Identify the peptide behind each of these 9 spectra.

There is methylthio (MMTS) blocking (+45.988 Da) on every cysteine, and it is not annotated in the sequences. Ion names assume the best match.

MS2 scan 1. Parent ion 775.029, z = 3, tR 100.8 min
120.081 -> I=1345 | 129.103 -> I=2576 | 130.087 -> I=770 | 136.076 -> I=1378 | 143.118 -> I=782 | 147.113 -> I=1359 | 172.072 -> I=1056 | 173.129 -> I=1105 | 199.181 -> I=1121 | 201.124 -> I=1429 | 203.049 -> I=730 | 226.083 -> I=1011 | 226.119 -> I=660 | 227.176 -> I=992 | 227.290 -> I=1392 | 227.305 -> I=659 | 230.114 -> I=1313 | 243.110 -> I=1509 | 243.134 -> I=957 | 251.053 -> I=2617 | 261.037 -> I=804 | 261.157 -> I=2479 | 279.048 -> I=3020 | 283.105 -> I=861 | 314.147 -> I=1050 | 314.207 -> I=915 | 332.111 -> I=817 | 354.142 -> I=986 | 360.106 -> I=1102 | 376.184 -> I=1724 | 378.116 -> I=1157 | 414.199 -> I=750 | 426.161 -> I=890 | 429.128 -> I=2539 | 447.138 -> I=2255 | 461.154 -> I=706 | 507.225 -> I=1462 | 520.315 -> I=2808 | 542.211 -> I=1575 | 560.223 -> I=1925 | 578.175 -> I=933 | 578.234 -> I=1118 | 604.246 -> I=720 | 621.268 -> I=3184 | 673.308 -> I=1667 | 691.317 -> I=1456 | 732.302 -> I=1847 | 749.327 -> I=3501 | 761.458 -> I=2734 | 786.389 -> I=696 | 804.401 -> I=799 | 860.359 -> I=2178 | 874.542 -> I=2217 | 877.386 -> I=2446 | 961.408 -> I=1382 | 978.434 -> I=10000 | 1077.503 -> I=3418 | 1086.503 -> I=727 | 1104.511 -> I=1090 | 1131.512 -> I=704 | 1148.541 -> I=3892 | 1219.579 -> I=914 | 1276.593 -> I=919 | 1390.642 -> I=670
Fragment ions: {"y1-H2O": 129.103, "y1-NH3": 130.087, "y1": 147.113, "int(NG)": 172.072, "int(SL-CO)": 173.129, "int(LL-CO)": 199.181, "int(SL)": 201.124, "int(LL)": 227.176, "int(TQ)": 230.114, "int(QN)": 243.110, "int(LE)": 243.134, "a2": 251.053, "b2-H2O": 261.037, "y2": 261.157, "b2": 279.048, "int(NGAA)": 314.147, "int(SLL)": 314.207, "b3-H2O": 360.106, "y3": 376.184, "b3": 378.116, "int(LENG)": 414.199, "b4-H2O": 447.138, "y4": 507.225, "b5-H2O": 560.223, "b5": 578.234, "y5-NH3": 604.246, "y5": 621.268, "b6-H2O": 673.308, "b6": 691.317, "y6-NH3": 732.302, "y6": 749.327, "b7-H2O": 786.389, "b7": 804.401, "y7-NH3": 860.359, "y7": 877.386, "y8-NH3": 961.408, "y8": 978.434, "y9": 1077.503, "b10-H2O": 1086.503, "b10": 1104.511, "y10-NH3": 1131.512, "y10": 1148.541, "y11": 1219.579, "y12": 1276.593, "y13": 1390.642}
Candidate: ECVSLLLENGAAVTQQNMDNK
Confidence in the match: 99%
Alternative assignments: nothing close
Modified residues: only the fixed ones | Molecular formula: C94H159N27O35S3 | Residues the ladder does not order: E1-C2, S4-L5

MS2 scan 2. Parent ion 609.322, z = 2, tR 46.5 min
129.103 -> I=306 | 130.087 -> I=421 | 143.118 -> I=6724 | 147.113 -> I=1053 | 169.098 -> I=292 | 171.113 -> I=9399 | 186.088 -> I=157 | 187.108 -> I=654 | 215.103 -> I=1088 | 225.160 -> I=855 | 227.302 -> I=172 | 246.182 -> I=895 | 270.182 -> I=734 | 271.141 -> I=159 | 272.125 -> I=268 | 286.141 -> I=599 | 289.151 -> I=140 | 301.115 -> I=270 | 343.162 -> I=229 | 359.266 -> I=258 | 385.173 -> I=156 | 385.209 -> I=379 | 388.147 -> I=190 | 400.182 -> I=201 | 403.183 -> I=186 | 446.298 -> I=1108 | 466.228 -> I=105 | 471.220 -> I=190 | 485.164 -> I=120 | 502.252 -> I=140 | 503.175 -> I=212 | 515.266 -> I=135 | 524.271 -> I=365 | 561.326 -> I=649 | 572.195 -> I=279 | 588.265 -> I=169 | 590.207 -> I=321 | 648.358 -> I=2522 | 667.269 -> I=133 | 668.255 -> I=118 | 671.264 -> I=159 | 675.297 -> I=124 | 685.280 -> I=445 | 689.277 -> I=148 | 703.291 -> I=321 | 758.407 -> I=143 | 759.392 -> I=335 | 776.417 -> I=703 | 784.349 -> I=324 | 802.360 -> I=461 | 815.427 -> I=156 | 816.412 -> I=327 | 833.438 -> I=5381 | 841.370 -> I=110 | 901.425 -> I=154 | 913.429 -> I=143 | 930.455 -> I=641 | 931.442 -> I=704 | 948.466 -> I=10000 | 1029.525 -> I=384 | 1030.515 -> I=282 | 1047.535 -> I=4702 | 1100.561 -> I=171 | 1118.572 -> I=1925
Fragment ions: {"y1-H2O": 129.103, "y1-NH3": 130.087, "a2": 143.118, "y1": 147.113, "b2": 171.113, "int(GQ)": 186.088, "int(VD-CO)": 187.108, "int(VD)": 215.103, "y2": 246.182, "b3": 270.182, "int(VDG)": 272.125, "int(AVD)": 286.141, "int(DGQ)": 301.115, "int(AVDG)": 343.162, "y3": 359.266, "b4": 385.209, "int(DGQS)": 388.147, "int(VDGQ)": 400.182, "int(SDSI)": 403.183, "y4": 446.298, "y9-NH3 2+": 466.228, "y10-H2O 2+": 515.266, "y10 2+": 524.271, "y5": 561.326, "y6": 648.358, "y7-H2O": 758.407, "y7-NH3": 759.392, "y7": 776.417, "y8-H2O": 815.427, "y8-NH3": 816.412, "y8": 833.438, "b9-H2O": 841.370, "y9-H2O": 930.455, "y9-NH3": 931.442, "y9": 948.466, "y10-H2O": 1029.525, "y10-NH3": 1030.515, "y10": 1047.535, "y11-H2O": 1100.561, "y11": 1118.572}
Candidate: VAVDGQSDSIVK
Confidence in the match: 99%
Alternative assignments: nothing close
Modified residues: none | Molecular formula: C51H88N14O20 | Residues the ladder does not order: none

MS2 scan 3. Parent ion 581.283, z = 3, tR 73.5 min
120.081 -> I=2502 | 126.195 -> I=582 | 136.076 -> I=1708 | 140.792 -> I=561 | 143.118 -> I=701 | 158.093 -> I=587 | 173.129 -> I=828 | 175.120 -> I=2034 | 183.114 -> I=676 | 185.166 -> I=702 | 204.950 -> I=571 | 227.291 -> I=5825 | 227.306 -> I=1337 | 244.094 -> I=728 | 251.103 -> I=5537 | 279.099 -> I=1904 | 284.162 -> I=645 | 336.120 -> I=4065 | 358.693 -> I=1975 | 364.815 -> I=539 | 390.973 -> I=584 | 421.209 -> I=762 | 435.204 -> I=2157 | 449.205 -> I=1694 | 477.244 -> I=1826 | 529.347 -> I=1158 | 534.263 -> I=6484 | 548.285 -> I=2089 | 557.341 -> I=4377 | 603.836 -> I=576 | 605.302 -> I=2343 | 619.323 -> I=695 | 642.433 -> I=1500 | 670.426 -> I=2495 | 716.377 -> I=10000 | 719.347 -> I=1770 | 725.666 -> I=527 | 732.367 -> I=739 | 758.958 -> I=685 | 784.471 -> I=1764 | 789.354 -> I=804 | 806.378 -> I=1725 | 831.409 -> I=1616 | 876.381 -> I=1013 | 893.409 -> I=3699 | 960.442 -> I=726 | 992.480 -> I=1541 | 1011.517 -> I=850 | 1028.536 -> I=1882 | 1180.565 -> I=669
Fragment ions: {"Y immonium": 136.076, "y1-NH3": 158.093, "y1": 175.120, "a2": 251.103, "b2": 279.099, "b3": 336.120, "a4": 421.209, "b4": 449.205, "y4": 477.244, "y5": 534.263, "y6": 605.302, "y7": 719.347, "y8-NH3": 789.354, "y8": 806.378, "y9-NH3": 876.381, "y9": 893.409, "y10": 992.480, "y12": 1180.565}
Candidate: DYGLISTVSSNAGSSQR
Confidence in the match: 99%
Alternative assignments: nothing close
Modified residues: none | Molecular formula: C71H116N22O29 | Residues the ladder does not order: D1-Y2, S6-T7, S14-Q16

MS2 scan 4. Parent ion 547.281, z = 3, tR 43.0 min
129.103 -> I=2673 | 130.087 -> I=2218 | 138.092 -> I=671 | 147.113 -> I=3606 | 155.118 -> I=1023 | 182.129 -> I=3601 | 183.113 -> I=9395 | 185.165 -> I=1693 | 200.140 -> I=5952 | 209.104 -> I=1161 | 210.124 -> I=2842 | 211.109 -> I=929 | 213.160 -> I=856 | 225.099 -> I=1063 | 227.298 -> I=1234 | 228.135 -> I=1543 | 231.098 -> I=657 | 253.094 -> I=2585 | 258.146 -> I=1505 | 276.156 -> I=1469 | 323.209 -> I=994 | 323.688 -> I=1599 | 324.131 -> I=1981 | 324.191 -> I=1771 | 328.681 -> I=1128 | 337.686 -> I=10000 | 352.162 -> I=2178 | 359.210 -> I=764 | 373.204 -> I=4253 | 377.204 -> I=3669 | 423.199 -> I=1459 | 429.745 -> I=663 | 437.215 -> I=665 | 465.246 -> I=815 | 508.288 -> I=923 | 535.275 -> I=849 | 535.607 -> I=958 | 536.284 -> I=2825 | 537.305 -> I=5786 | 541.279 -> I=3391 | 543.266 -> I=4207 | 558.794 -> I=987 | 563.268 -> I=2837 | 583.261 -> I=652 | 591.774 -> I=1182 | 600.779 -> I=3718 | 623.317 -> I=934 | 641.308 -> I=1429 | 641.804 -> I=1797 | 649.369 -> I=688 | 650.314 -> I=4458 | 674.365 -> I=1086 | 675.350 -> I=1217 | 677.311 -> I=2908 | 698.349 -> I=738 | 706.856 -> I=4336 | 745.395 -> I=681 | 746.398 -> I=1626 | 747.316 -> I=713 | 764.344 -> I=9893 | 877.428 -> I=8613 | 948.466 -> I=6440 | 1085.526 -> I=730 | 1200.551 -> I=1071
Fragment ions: {"y1-H2O": 129.103, "y1-NH3": 130.087, "y1": 147.113, "int(VI-CO)": 185.165, "a2": 200.140, "int(HA)": 209.104, "b2-H2O": 210.124, "b2-NH3": 211.109, "int(VI)": 213.160, "int(DH-CO)": 225.099, "b2": 228.135, "int(ET)": 231.098, "int(DH)": 253.094, "y2-H2O": 258.146, "y2": 276.156, "b3-H2O": 323.209, "int(DHA)": 324.131, "b3-NH3": 324.191, "b6-H2O 2+": 337.686, "int(VDH)": 352.162, "b7-H2O 2+": 373.204, "y3": 377.204, "int(VDHA)": 423.199, "b8-H2O 2+": 429.745, "int(DHAL)": 437.215, "int(IVDH)": 465.246, "b5-H2O": 537.305, "prec-H2O 3+": 541.279, "y10 2+": 543.266, "b11-H2O 2+": 558.794, "y5": 563.268, "y11-H2O 2+": 591.774, "y11 2+": 600.779, "b12-H2O 2+": 623.317, "y12-H2O 2+": 641.308, "y12-NH3 2+": 641.804, "y12 2+": 650.314, "b6-H2O": 674.365, "b6-NH3": 675.350, "y6": 677.311, "y13-NH3 2+": 698.349, "y13 2+": 706.856, "b7-H2O": 745.395, "y7-NH3": 747.316, "y7": 764.344, "y8": 877.428, "y9": 948.466, "y10": 1085.526, "y11": 1200.551}
Candidate: QVIVDHALSNGETEK
Confidence in the match: 99%
Alternative assignments: nothing close
Modified residues: none | Molecular formula: C69H114N20O26 | Residues the ladder does not order: Q1-V2, G11-E12

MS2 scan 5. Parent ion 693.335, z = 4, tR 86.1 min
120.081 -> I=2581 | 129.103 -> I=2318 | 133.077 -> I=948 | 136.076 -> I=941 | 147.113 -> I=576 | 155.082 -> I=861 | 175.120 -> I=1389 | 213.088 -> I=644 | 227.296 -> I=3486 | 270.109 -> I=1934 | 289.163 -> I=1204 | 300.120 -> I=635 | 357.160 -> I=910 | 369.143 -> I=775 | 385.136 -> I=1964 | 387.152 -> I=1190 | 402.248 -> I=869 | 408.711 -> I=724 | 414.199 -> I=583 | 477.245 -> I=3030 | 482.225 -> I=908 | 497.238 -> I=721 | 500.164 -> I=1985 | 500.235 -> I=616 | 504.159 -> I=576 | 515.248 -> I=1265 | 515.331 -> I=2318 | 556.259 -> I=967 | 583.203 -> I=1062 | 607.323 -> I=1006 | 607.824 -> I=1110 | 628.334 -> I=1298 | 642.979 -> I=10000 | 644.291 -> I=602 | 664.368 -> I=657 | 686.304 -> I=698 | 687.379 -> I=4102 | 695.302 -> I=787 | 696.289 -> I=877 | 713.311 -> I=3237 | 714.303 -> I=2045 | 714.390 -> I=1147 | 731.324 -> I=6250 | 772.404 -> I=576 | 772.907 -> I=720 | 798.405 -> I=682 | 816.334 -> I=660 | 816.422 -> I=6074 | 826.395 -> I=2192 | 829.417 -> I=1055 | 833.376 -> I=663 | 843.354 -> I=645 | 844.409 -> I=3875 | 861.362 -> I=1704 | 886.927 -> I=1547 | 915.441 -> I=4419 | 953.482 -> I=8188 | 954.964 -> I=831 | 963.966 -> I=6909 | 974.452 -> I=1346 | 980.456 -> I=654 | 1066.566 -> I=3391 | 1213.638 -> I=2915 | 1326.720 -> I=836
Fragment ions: {"F immonium": 120.081, "int(PG)": 155.082, "y1": 175.120, "int(PD)": 213.088, "int(PGD)": 270.109, "y3": 289.163, "int(PDS)": 300.120, "b7-H2O 2+": 357.160, "int(PGDD)": 385.136, "int(PDSS)": 387.152, "y4": 402.248, "y8 2+": 408.711, "y9 2+": 477.245, "int(PGDDD)": 500.164, "int(PDSSI)": 500.235, "y5": 515.331, "y11 2+": 607.323, "y11 2+ 13C": 607.824, "y18 3+": 642.979, "b6": 644.291, "y7": 687.379, "b7-H2O": 713.311, "b7-NH3": 714.303, "y13 2+": 714.390, "b7": 731.324, "y8": 816.422, "b8-H2O": 826.395, "y15 2+": 829.417, "b8": 844.409, "y16 2+": 886.927, "y17 2+": 915.441, "y9": 953.482, "y18-H2O 2+": 954.964, "y18 2+": 963.966, "y10": 1066.566, "y11": 1213.638, "y12": 1326.720}
Candidate: TDKPDSSIPGDDDTLFIHEGDILGGR
Confidence in the match: 99%
Alternative assignments: nothing close
Modified residues: none | Molecular formula: C118H184N32O45 | Residues the ladder does not order: T1-S6, G20-D21

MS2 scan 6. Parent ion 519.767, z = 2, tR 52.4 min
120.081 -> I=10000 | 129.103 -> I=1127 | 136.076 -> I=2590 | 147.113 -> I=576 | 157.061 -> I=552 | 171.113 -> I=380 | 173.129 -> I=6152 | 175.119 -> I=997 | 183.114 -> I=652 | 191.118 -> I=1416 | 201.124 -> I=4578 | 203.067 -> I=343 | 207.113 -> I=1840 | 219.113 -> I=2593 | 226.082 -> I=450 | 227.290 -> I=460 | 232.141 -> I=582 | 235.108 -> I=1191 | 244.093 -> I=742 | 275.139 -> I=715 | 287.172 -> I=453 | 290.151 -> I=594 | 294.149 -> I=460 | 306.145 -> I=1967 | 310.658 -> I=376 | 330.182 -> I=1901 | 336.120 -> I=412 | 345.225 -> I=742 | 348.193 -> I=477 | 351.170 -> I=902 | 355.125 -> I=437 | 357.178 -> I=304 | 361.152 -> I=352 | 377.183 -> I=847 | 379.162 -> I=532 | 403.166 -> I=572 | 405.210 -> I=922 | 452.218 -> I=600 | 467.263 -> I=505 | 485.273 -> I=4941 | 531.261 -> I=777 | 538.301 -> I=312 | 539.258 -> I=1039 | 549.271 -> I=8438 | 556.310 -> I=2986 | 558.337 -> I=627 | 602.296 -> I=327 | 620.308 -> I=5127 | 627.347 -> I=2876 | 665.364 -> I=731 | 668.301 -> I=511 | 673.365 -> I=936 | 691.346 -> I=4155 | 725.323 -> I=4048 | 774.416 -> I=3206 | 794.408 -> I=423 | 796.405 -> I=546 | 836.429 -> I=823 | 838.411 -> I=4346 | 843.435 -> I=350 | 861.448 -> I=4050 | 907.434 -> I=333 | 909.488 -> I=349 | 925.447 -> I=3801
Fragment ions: {"F immonium": 120.081, "y1-H2O": 129.103, "y1": 147.113, "a2": 173.129, "b2-H2O": 183.114, "int(FA-CO)": 191.118, "b2": 201.124, "int(SF-CO)": 207.113, "int(FA)": 219.113, "int(SF)": 235.108, "y5 2+": 275.139, "y3-CH4SO": 287.172, "int(FAA)": 290.151, "y2": 294.149, "int(SFA)": 306.145, "y6 2+": 310.658, "b3-H2O": 330.182, "b3": 348.193, "y3": 351.170, "int(SFAA)": 377.183, "int(PTGM(+15.99))": 403.166, "y4": 452.218, "y5-CH4SO": 485.273, "y5-H2O": 531.261, "y5": 549.271, "y6-CH4SO": 556.310, "y6-H2O": 602.296, "y6": 620.308, "y7-CH4SO": 627.347, "y7": 691.346, "y8-CH4SO": 774.416, "y8": 838.411, "y9-CH4SO": 861.448, "y9-H2O": 907.434, "y9": 925.447}
Candidate: ISFAAPTGM(+15.99)K
Confidence in the match: 99%
Alternative assignments: nothing close
Modified residues: oxidation on M9 | Molecular formula: C46H75N11O14S | Residues the ladder does not order: none

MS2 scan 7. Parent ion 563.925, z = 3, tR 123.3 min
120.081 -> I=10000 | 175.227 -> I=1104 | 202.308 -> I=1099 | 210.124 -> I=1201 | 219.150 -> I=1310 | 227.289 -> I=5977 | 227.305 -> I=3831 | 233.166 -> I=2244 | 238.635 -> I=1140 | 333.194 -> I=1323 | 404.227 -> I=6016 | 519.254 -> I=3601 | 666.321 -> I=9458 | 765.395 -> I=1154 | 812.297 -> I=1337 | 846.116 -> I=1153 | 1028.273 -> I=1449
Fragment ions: {"F immonium": 120.081, "a2": 233.166, "y3": 333.194, "y4": 404.227, "y5": 519.254, "y6": 666.321, "y7": 765.395, "b7": 812.297}
Candidate: FLSEACDLVFDAASR
Confidence in the match: 90%
Alternative assignments: nothing close
Modified residues: only the fixed ones | Molecular formula: C73H112N18O24S2 | Source protein: Small ribosomal subunit protein uS2c (rps2, P56797) | Position in protein: 53-67 | Residues the ladder does not order: F1-D7, A13-R15

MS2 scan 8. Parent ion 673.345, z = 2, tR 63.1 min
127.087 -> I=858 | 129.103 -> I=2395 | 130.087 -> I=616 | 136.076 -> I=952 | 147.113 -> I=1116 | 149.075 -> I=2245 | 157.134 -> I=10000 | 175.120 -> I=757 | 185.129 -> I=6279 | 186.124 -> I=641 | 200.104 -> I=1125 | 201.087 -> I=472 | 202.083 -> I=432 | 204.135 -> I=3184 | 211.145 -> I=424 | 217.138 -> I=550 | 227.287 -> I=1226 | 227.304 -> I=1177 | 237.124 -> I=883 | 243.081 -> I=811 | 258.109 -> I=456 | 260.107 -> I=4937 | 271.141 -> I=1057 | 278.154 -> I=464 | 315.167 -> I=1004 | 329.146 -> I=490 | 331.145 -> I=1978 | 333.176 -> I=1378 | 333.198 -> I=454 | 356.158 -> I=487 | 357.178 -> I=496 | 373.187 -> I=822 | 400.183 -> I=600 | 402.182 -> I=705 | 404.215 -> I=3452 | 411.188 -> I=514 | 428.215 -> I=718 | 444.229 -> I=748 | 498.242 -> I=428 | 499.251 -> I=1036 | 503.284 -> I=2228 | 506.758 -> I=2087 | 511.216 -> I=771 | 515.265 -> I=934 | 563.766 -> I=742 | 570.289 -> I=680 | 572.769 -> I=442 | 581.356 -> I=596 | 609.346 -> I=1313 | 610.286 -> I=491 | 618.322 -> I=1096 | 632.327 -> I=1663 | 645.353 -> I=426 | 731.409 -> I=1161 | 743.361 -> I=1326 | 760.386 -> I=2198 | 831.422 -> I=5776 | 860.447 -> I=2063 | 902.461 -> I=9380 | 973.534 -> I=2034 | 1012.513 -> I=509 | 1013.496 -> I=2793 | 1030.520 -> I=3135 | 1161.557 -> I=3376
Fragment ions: {"y1-H2O": 129.103, "y1-NH3": 130.087, "y1": 147.113, "a2": 157.134, "b2": 185.129, "y2-H2O": 186.124, "int(QA)": 200.104, "int(AE)": 201.087, "y2": 204.135, "int(QE)": 258.109, "int(MQ)": 260.107, "int(QAA)": 271.141, "y3-H2O": 315.167, "int(AQE)": 329.146, "int(MQA)": 331.145, "y3": 333.176, "int(QEV)": 357.178, "int(AAQE)": 400.183, "int(MQAA)": 402.182, "y4": 404.215, "int(AQEV)": 428.215, "b4": 444.229, "b5-NH3": 498.242, "y5": 503.284, "y10-H2O 2+": 506.758, "b5": 515.265, "y11-NH3 2+": 572.769, "y6": 632.327, "y7-NH3": 743.361, "y7": 760.386, "y8": 831.422, "y9": 902.461, "y10-H2O": 1012.513, "y10": 1030.520, "y11": 1161.557}
Candidate: AIMQAAQEVAEGK
Confidence in the match: 99%
Alternative assignments: nothing close
Modified residues: none | Molecular formula: C56H96N16O20S | Residues the ladder does not order: A1-I2

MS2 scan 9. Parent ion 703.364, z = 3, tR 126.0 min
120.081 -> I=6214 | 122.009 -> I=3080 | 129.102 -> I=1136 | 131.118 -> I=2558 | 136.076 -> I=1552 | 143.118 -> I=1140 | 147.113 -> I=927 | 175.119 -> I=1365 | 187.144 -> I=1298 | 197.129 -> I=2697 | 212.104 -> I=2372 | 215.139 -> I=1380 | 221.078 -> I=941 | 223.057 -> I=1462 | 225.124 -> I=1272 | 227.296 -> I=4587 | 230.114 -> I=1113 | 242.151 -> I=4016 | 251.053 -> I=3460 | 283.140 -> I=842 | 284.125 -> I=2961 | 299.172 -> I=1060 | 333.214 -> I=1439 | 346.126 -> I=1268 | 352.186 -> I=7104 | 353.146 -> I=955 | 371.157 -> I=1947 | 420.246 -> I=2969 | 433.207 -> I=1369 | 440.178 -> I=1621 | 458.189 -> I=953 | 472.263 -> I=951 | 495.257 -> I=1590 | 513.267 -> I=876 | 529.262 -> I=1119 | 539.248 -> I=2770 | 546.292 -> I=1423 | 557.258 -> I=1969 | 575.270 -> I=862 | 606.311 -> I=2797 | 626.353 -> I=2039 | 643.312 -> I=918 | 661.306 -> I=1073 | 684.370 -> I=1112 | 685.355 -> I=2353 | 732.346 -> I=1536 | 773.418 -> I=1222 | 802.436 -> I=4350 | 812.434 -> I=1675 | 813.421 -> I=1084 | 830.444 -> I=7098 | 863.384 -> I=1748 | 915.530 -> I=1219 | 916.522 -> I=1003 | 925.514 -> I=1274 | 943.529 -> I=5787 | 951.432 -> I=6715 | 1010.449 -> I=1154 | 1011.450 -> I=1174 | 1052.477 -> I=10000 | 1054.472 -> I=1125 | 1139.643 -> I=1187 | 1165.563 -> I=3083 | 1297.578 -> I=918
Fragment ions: {"F immonium": 120.081, "y1-H2O": 129.102, "y1": 147.113, "int(IT-CO)": 187.144, "int(VP)": 197.129, "int(IT)": 215.139, "int(TC-CO)": 223.057, "b2-NH3": 225.124, "b2": 242.151, "int(TC)": 251.053, "int(PGE)": 284.125, "b3": 299.172, "y3": 333.214, "int(CVP)": 346.126, "y7 2+": 352.186, "int(PGES)": 371.157, "y4": 420.246, "int(DLFG)": 433.207, "int(PGESS)": 458.189, "b5-H2O": 495.257, "b5": 513.267, "int(PGESSV)": 557.258, "y6": 606.311, "b6": 626.353, "y7-H2O": 685.355, "b7": 773.418, "y8": 802.436, "b8-H2O": 812.434, "b8-NH3": 813.421, "b8": 830.444, "a9": 915.530, "b9-H2O": 925.514, "b9": 943.529, "y9": 951.432, "y10": 1052.477, "b11-H2O": 1139.643, "y11": 1165.563}
Candidate: LQGVDLFGIITCVPGESSVK
Confidence in the match: 99%
Alternative assignments: nothing close
Modified residues: only the fixed ones | Molecular formula: C93H154N22O29S2 | Residues the ladder does not order: L1-Q2, V4-D5, G15-E16, S18-V19

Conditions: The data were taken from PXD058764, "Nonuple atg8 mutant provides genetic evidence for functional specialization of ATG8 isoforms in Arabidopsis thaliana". Species: Arabidopsis thaliana. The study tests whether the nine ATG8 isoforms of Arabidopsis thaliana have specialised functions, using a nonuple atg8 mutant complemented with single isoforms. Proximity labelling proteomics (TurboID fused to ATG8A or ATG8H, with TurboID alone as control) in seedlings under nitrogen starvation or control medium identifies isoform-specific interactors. Conditions of this sample: strain: Col-0; material: seedlings, 7-day-old; extract: streptavidin pull-down of biotinylated proteins, on-bead trypsin digest. enzyme=trypsin. Instrument: Orbitrap Exploris 480; fragmentation: HCD.